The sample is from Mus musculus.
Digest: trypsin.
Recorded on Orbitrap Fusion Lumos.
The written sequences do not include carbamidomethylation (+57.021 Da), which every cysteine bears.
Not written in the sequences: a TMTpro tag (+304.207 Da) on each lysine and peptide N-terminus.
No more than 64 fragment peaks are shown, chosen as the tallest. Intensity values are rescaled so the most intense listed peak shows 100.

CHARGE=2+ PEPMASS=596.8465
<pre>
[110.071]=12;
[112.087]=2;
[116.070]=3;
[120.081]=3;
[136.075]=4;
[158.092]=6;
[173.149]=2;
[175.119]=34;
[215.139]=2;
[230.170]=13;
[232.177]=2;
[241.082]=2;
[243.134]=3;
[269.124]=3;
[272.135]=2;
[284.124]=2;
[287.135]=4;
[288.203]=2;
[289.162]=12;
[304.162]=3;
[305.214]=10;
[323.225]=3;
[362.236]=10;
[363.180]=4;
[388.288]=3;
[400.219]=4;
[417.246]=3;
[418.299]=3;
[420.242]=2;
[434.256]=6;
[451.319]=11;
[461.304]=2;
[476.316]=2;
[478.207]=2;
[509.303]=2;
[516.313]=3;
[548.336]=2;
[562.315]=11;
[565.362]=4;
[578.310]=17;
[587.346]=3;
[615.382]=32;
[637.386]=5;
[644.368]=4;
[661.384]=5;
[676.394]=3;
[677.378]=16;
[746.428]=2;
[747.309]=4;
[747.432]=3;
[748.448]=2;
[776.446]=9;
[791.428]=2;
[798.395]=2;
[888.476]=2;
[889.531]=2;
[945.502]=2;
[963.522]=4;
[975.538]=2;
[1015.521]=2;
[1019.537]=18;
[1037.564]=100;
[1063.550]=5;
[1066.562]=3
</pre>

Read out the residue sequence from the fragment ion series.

Precursor m/z 596.8465 at 2+ works out to 1191.678 Da neutral mass.

y fragments, read from the C-terminus, starting with one water and one proton (19.018):
y1 175.119: +156.101 = R
y2 304.162: +129.043 = E
y3 417.246: +113.084 = L/I
y4 516.313: +99.067 = V
y5 615.382: +99.069 = V
MH+ minus the last y ion: 577.30 = possibly C(+57.02) + L/I, or S + W, after taking off the terminal +304.21

b ladder as read from the N-terminus, with a proton (1.007) as the base:
b1 362.236: +361.229 = G with the terminal +304.21
b3 578.310: +216.074 = possibly D + T, or E + S
b4 677.378: +99.068 = V
b5 776.446: +99.068 = V
b6 889.531: +113.085 = L/I
From the final b ion to the full peptide (MH+, water subtracted): 285.14 = possibly E + R, or V + W

So far the sequence reads G<gap 216.074>VVLER, with masses in place of the unread parts. Mass does not tell L from I, so L stands for either.

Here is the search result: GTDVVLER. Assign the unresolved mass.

Gap 216.074 -> TD (216.075)
Its calculated mass is 1191.678 Da, and the precursor gives 1191.678.

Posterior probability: 99%
Peak identities: {"175.119": "y1", "615.382": "y5", "578.310": "b3", "677.378": "b4", "362.236": "b1", "305.214": "tag ion", "776.446": "b5", "158.092": "y1-NH3", "287.135": "y2-NH3", "400.219": "y3-NH3", "304.162": "y2", "516.313": "y4", "417.246": "y3", "112.087": "imm(R-NH3)", "748.448": "a5", "889.531": "b6"}
Probable second peptide in the scan: GVSQAVEHINK (3+, m/z 597.35): y1 451.319, b2 461.304, b3 548.336, y2 565.362, b4 676.394, b5 747.432, b7 975.538